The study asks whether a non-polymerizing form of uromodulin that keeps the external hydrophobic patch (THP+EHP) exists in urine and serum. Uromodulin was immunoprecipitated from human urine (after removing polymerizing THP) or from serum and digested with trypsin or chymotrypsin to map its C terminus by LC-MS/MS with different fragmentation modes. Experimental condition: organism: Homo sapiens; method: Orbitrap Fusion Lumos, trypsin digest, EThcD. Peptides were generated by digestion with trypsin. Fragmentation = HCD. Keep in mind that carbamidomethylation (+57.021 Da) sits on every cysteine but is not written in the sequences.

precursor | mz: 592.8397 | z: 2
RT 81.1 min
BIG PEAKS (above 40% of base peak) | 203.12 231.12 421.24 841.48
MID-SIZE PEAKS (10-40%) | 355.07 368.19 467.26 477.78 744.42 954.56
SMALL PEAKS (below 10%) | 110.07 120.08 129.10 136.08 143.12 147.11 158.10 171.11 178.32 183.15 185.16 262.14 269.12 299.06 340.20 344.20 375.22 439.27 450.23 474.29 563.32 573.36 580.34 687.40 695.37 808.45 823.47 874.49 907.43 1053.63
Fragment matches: [(147.11, "y1"), (262.14, "y2"), (375.22, "y3"), (474.29, "y4"), (573.36, "y5"), (687.40, "y6"), (744.42, "y7"), (841.48, "y8"), (421.24, "y8(2+)"), (954.56, "y9"), (477.78, "y9(2+)"), (1053.63, "y10"), (231.12, "b2"), (344.20, "b3"), (129.10, "y1-H2O"), (823.47, "y8-H2O"), (203.12, "a2"), (269.12, "int PGN"), (368.19, "int PGNV"), (467.26, "int PGNVV"), (580.34, "int PGNVVI")]
Sequence: MVLPGNVVIDK (very strong, 99%)
PTMs: none; Precursor mass error: +1.2 ppm; Matched intensity: 84%; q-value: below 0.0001; Observed mass: 1183.665 Da; Order not shown by the fragments: none